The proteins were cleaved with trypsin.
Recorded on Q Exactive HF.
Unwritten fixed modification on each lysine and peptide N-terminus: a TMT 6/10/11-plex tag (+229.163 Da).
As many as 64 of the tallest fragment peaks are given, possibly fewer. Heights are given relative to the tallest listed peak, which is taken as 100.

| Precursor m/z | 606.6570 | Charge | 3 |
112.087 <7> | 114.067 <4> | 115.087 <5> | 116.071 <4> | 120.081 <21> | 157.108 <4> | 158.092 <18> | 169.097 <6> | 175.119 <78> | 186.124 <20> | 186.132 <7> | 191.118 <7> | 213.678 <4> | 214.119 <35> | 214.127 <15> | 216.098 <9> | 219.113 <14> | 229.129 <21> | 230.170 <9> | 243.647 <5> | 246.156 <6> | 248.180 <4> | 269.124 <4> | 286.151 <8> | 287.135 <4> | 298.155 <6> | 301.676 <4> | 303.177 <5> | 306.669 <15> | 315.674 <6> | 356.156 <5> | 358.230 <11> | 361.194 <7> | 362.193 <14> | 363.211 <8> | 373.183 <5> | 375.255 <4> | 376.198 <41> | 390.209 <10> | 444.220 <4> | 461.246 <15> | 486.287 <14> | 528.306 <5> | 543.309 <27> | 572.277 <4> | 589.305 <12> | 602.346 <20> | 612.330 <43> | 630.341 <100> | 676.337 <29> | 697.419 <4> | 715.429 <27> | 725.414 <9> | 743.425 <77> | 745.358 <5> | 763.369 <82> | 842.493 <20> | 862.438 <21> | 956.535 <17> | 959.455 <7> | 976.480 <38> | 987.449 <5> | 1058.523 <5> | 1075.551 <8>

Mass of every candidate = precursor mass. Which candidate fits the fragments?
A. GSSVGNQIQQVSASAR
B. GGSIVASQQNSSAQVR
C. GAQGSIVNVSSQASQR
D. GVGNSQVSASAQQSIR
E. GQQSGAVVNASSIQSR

The answer is GAQGSIVNVSSQASQR, option C. Matched b and y ion counts: 3 for A, 1 for B, 17 for C, 1 for D and 6 for E.

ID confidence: 99%
Ion assignments: {"y1 +R": 175.119, "y2 +Q": 303.177, "y3 +S": 390.209, "y4 +A": 461.246, "y5 +Q": 589.305, "y6 +S": 676.337, "y7 +S": 763.369, "y8 +V": 862.438, "y9 +N": 976.480, "y10 +V": 1075.551, "b2 +GA": 358.230, "b3 +Q": 486.287, "b4 +G": 543.309, "b5 +S": 630.341, "b6 +I": 743.425, "b7 +V": 842.493, "b8 +N": 956.535, "y1-H2O": 157.108, "y1-NH3": 158.092, "y2-NH3": 286.151, "y3-NH3": 373.183, "y4-NH3": 444.220, "y5-NH3": 572.277, "y7-H2O": 745.358, "y9-NH3": 959.455, "y10-NH3": 1058.523, "b5-H2O": 612.330, "b6-H2O": 725.414, "a5": 602.346, "a6": 715.429, "internal-VN-CO": 186.124, "internal-VN": 214.119, "internal-SQ": 216.098, "internal-SQA-H2O": 269.124, "internal-SQA": 287.135, "R-NH3 immonium": 112.087, "intact tag": 230.170}